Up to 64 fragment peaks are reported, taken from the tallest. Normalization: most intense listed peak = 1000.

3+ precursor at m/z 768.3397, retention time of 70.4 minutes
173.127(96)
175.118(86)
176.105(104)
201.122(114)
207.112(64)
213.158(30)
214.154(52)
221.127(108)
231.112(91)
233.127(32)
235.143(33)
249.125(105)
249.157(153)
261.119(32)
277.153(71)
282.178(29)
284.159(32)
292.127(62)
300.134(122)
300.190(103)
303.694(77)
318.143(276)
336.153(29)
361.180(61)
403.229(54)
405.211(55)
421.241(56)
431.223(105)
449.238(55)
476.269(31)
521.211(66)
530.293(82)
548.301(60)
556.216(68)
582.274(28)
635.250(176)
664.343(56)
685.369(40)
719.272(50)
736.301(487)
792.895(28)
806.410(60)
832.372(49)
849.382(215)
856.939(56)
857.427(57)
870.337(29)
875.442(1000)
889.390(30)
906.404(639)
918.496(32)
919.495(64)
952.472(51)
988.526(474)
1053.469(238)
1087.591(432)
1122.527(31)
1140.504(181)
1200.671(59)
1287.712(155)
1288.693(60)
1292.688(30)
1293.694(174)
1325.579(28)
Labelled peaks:
- 175.118: y(1)
- 361.180: y(3)
- 521.211: y(4)
- 635.250: y(5)
- 906.404: y(8)
- 1053.469: y(9)
- 1140.504: y(10)
- 1325.579: y(12)
- 277.153: b(2)
- 405.211: b(3)
- 736.301: b(6)
- 849.382: b(7)
- 719.272: b(6)-17
- 249.157: a(2)
- 292.127: SFG internal
Putative peptide: IYQGC(+57.02)NIENASFGLTNC(+57.02)GER (90%)
Mass error: -5.8 ppm | Explained intensity: 34% | Backbone bonds with an ion: 12 of 19 | Protein match: Cytidine deaminase (IGS65_002660, A0AAX1K3L4) | Position in protein: 36-55 | Protein's organism: Streptococcus mutans | Measured neutral mass: 2301.997 Da
Probable second peptide in the scan: FTSIVLPNSTSIEK (2+), giving b(3) 336.153, b(4) 449.238, y(4) 476.269, b(5) 548.301, y(6) 664.343, y(8) 875.442, y(9) 988.526, y(10) 1087.591, y(11) 1200.671, y(12) 1287.712

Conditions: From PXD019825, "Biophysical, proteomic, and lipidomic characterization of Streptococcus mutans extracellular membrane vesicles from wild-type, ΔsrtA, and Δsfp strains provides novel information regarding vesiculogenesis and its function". Taxon: Streptococcus mutans serotype C. Sample conditions: material: cytoplasmic membrane; medium: Terleckyj defined medium; genotype: srtA deletion. Digested with trypsin. The spectra were recorded on Q Exactive HF.